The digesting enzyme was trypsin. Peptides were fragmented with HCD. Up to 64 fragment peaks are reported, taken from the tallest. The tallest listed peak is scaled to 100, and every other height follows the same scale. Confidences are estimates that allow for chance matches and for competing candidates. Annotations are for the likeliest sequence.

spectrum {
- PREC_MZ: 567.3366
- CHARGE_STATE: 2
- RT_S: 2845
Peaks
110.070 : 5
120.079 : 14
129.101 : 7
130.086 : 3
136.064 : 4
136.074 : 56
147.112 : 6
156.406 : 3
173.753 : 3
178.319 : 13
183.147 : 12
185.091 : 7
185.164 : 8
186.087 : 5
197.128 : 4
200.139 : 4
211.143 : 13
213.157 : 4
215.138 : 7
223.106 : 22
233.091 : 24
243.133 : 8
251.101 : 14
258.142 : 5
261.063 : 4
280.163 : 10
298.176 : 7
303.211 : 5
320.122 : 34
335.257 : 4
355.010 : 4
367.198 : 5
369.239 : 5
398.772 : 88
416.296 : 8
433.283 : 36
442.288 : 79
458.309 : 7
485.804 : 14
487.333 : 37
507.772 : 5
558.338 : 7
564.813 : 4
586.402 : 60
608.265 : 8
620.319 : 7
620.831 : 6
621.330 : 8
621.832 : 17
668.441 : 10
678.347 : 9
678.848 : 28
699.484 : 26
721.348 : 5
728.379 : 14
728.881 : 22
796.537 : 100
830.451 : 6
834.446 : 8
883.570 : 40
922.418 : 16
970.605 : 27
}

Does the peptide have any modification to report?
No, there is none to report.

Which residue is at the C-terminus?
It is lysine (K).

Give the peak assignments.
147.112 is y1 | 303.211 is y2 | 416.296 is y3 | 487.333 is y4 | 586.402 is y5 | 699.484 is y6 | 796.537 is y7 | 398.772 is y7++ | 883.570 is y8 | 442.288 is y8++ | 970.605 is y9 | 485.804 is y9++ | 251.101 is b2 | 129.101 is y1-H2O | 130.086 is y1-NH3 | 433.283 is y8-H2O++ | 233.091 is b2-H2O | 320.122 is b3-H2O | 223.106 is a2 | 183.147 is internal PI-CO | 185.091 is internal SP | 185.164 is internal IV-CO | 211.143 is internal PI | 213.157 is internal IV | 280.163 is internal SPI-H2O | 298.176 is internal SPI | 136.074 is imm. Y

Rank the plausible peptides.
YSSPIVALRK - very strong, 99%

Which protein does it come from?
homoisocitrate dehydrogenase (YALI1_D13238g, A0A1D8NE21, Yarrowia lipolytica), residues 109 to 118; number of other genes with the same peptide: 4.

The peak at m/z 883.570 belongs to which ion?
The ion observed at m/z 883.570 is y8. It represents the last 8 residues (SPIVALRK), charge 1+.

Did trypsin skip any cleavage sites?
1 altogether: after R9.

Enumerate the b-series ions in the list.
b2.